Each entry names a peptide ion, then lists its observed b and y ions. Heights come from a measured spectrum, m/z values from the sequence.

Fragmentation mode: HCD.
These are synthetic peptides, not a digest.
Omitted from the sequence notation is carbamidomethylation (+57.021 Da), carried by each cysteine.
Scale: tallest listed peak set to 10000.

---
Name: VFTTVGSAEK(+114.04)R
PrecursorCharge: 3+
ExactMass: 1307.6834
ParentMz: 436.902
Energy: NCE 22
peaks:
  175.119: 600  # y1
  209.132: 200  # y2++
  247.144: 3701  # b2
  309.172: 700  # y4++
  348.192: 500  # b3
  352.688: 700  # y5++
  381.199: 1300  # y6++
  417.257: 1700  # y2
  430.733: 2900  # y7++
  449.239: 400  # b4
  481.257: 2100  # y8++
  531.781: 10000  # y9++
  546.299: 2200  # y3
  605.315: 4800  # y10++
  617.337: 1899  # y4
  704.369: 1899  # y5
  761.390: 7002  # y6
  763.398: 500  # b8
  860.458: 3000  # y7
  961.506: 700  # y8

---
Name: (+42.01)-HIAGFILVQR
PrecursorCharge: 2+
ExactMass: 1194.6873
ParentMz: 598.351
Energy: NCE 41
peaks:
  175.119: 2300  # y1
  180.077: 10000  # b1
  293.161: 1801  # b2
  303.178: 300  # y2
  364.198: 300  # b3
  402.246: 300  # y3
  421.219: 300  # b4
  515.330: 500  # y4
  568.288: 200  # b5
  628.414: 300  # y5
  775.482: 300  # y6
  832.504: 1600  # y7
  903.541: 3301  # y8
  1016.625: 2000  # y9

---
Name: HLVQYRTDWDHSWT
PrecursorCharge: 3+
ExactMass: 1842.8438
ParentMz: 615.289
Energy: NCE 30
peaks:
  120.066: 600  # y1
  251.150: 8198  # b2
  306.145: 3201  # y2
  350.219: 1200  # b3
  393.177: 400  # y3
  399.224: 200  # b6++
  478.277: 600  # b4
  507.262: 2600  # b8++
  530.236: 700  # y4
  600.301: 200  # b9++
  602.263: 200  # y9++
  657.815: 10000  # b10++
  683.794: 200  # y10++
  726.344: 5298  # b11++
  769.860: 6602  # b12++
  797.358: 3201  # y12++
  831.342: 300  # y6
  853.900: 2100  # y13++
  862.900: 200  # b13++
  1013.516: 600  # b8
  1047.417: 200  # y8
  1199.596: 200  # b9
  1314.623: 1600  # b10

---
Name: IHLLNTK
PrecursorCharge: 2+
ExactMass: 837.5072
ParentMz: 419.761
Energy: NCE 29
peaks:
  147.113: 700  # y1
  248.160: 700  # y2
  251.150: 3999  # b2
  362.203: 1100  # y3
  363.219: 10000  # y6++
  364.234: 1100  # b3
  475.287: 1600  # y4
  477.318: 200  # b4
  588.372: 4800  # y5
  591.361: 200  # b5
  692.409: 100  # b6
  725.430: 1000  # y6

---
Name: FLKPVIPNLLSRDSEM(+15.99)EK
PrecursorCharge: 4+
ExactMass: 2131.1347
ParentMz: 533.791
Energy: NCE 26
peaks:
  147.113: 200  # y1
  212.099: 500  # y3++
  261.160: 400  # b2
  293.192: 100  # b5++
  349.734: 400  # b6++
  389.255: 200  # b3
  398.260: 100  # b7++
  478.901: 9399  # y12+++
  499.216: 700  # y8++
  555.758: 1300  # y9++
  581.970: 100  # y15+++
  585.376: 3401  # b5
  612.300: 1600  # y10++
  624.668: 700  # y16+++
  669.322: 2000  # y11++
  698.460: 3000  # b6
  717.848: 10000  # y12++
  774.390: 100  # y13++
  872.451: 200  # y15++
  909.556: 300  # b8

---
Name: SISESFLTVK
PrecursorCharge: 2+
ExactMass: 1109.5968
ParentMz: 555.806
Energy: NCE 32
peaks:
  147.113: 900  # y1
  201.123: 3301  # b2
  246.181: 500  # y2
  288.155: 400  # b3
  347.229: 1200  # y3
  460.313: 600  # y4
  512.290: 200  # y9++
  607.381: 600  # y5
  694.413: 2300  # y6
  823.456: 1000  # y7
  910.488: 10000  # y8

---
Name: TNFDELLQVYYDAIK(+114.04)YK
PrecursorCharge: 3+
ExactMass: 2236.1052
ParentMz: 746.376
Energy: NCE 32
peaks:
  147.113: 1500  # y1
  216.098: 6001  # b2
  310.176: 2400  # y2
  478.193: 800  # b4
  552.314: 8501  # y3
  607.236: 2000  # b5
  665.398: 3601  # y4
  720.320: 4199  # b6
  736.435: 4800  # y5
  833.404: 2800  # b7
  851.462: 9102  # y6
  961.463: 2200  # b8
  1014.525: 10000  # y7
  1060.531: 2300  # b9
  1177.589: 9902  # y8
  1276.657: 4199  # y9
  1404.716: 1500  # y10

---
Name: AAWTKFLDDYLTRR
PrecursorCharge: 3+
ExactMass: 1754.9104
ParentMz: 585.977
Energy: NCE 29
peaks:
  143.081: 1200  # b2
  175.119: 1600  # y1
  329.161: 1000  # b3
  354.711: 3999  # y5++
  412.225: 3301  # y6++
  430.208: 700  # b4
  432.268: 200  # y3
  469.738: 400  # y7++
  526.280: 900  # y8++
  558.303: 800  # b5
  599.814: 4700  # y9++
  663.862: 4900  # y10++
  705.372: 700  # b6
  708.415: 300  # y5
  714.386: 10000  # y11++
  791.407: 500  # b13++
  807.425: 5000  # y12++
  823.442: 300  # y6
  842.944: 600  # y13++
  933.483: 400  # b8
  1048.510: 300  # b9